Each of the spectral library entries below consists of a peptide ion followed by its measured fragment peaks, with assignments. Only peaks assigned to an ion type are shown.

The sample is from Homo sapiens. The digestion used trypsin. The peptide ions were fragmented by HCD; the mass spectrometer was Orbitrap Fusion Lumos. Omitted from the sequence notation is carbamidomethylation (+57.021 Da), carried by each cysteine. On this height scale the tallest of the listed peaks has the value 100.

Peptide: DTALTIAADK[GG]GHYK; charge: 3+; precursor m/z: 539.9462
BEGIN PEAKS
> picco 147.112 int. 15 <y1+>
> picco 157.132 int. 14 <internal-AL-CO>
> picco 185.129 int. 25 <internal-AL>
> picco 187.144 int. 45 <internal-LT-CO>
> picco 189.087 int. 62 <a2+>
> picco 199.071 int. 53 <b2-H2O+>
> picco 215.139 int. 21 <internal-LT>
> picco 217.082 int. 37 <b2+>
> picco 268.165 int. 22 <internal-TAL-H2O>
> picco 270.109 int. 54 <b3-H2O+>
> picco 286.176 int. 30 <internal-TAL>
> picco 310.176 int. 16 <y2+>
> picco 447.237 int. 18 <y3+>
> picco 502.257 int. 48 <b5+>
> picco 504.262 int. 26 <y4+>
> picco 558.793 int. 18 <y9++>
> picco 609.317 int. 52 <y10++>
> picco 665.861 int. 27 <y11++>
> picco 666.364 int. 27 <y11++ M+1>
> picco 701.377 int. 35 <y12++>
> picco 746.409 int. 69 <y5+>
> picco 861.412 int. 29 <y6+>
> picco 932.463 int. 69 <y7+>
> picco 1003.495 int. 100 <y8+>
> picco 1116.579 int. 21 <y9+>
END PEAKS
Certainty: almost certain, 99%

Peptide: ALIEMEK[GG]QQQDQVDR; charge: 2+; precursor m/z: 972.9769
BEGIN PEAKS
> picco 157.134 int. 28 <a2+>
> picco 175.119 int. 33 <y1+>
> picco 185.129 int. 30 <b2+>
> picco 243.133 int. 19 <internal-IE>
> picco 290.146 int. 46 <y2+>
> picco 298.212 int. 43 <b3+>
> picco 389.216 int. 28 <y3+>
> picco 427.256 int. 57 <b4+>
> picco 517.273 int. 52 <y4+>
> picco 558.300 int. 16 <b5+>
> picco 632.298 int. 58 <y5+>
> picco 687.337 int. 15 <b6+>
> picco 751.345 int. 19 <y11-NH3++>
> picco 759.853 int. 28 <y11++>
> picco 760.357 int. 96 <y6+>
> picco 824.367 int. 20 <y12++>
> picco 871.394 int. 21 <y7-NH3+>
> picco 872.404 int. 22 <y13-NH3++>
> picco 888.418 int. 100 <y7+>
> picco 929.475 int. 29 <b7+>
> picco 963.971 int. 16 <p-H2O++>
> picco 964.468 int. 34 <p-NH3++>
> picco 999.453 int. 28 <y8-NH3+>
> picco 1016.477 int. 87 <y8+>
> picco 1241.586 int. 28 <y9-NH3+>
> picco 1258.612 int. 85 <y9+>
> picco 1387.656 int. 85 <y10+>
> picco 1518.698 int. 85 <y11+>
> picco 1630.707 int. 18 <y12-NH3+>
> picco 1647.739 int. 61 <y12+>
END PEAKS
Certainty: almost certain, 99%